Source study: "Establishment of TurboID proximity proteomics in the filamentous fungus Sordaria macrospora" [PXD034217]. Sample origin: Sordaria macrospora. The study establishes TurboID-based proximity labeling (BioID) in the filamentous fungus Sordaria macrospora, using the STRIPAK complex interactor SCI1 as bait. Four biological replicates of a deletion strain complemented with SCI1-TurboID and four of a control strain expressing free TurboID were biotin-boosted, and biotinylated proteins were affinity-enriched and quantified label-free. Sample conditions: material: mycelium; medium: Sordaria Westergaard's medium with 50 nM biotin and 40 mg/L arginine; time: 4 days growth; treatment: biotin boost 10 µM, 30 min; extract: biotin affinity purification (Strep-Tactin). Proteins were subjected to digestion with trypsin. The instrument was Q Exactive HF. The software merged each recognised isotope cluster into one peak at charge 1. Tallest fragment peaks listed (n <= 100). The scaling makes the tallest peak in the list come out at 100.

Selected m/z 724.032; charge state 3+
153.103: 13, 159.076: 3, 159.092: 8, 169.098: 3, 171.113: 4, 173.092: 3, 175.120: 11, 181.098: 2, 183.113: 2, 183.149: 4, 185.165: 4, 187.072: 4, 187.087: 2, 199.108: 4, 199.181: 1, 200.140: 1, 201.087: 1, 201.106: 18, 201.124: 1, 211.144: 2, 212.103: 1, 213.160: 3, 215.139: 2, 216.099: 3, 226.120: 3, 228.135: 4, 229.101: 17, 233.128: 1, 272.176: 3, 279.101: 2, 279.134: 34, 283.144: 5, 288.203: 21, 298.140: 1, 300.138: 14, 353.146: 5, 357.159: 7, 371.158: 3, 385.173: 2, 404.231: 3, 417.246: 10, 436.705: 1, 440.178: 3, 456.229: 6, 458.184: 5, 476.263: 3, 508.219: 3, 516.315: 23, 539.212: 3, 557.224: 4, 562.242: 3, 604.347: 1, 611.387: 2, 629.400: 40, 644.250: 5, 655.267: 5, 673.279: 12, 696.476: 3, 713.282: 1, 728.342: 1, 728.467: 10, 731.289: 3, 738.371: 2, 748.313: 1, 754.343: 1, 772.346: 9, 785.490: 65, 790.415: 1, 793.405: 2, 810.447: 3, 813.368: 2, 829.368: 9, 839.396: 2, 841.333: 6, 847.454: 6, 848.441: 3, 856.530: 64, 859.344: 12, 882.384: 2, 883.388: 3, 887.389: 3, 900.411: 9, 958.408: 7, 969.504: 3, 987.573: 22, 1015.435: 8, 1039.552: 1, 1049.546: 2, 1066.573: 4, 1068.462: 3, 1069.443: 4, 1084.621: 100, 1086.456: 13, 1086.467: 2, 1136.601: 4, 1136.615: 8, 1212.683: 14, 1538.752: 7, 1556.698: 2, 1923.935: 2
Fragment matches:
159.076 a2
169.098 internal AP
171.113 internal PT-CO
175.120 y1
181.098 internal PT-H2O
185.165 internal VL-CO
187.072 b2
199.108 internal PT
200.140 internal QV-CO
201.106 internal PM-CO
213.160 internal VL
216.099 internal SQ
226.120 internal GAP
228.135 internal QV
229.101 internal PM
288.203 y2
300.138 internal APM
353.146 internal PTD[Carbamidomethyl]-H2O
357.159 internal GAPM
371.158 internal PTD[Carbamidomethyl]
385.173 b4
417.246 y3
456.229 internal PMAGV
516.315 y4
539.212 b5-H2O
557.224 b5
611.387 y5-H2O
629.400 y5
644.250 b6
673.279 internal PTD[Carbamidomethyl]SSQ
713.282 b7-H2O
728.467 y6
731.289 b7
785.490 y7
841.333 b8-H2O
856.530 y8
859.344 b8
958.408 b9
987.573 y9
1015.435 b10
1068.462 b11-H2O
1069.443 b11-NH3
1084.621 y10
1086.467 b11
1212.683 y12
Matches: {"ADPTD[Carbamidomethyl]SSQVGAPMAGVLVELR": "90%"}
Chemical formula: C91H152N26O33S
Calculated monoisotopic mass: 2169.0736 Da
Bond coverage: 18 of 20
Protein match: Pyruvate carboxylase (SMACR_05967, A0A8S8ZUM7)
Position in protein: 1074-1094
Precursor neutral mass: 2169.074 Da
Residues the ladder does not order: A1-D2, P3-T4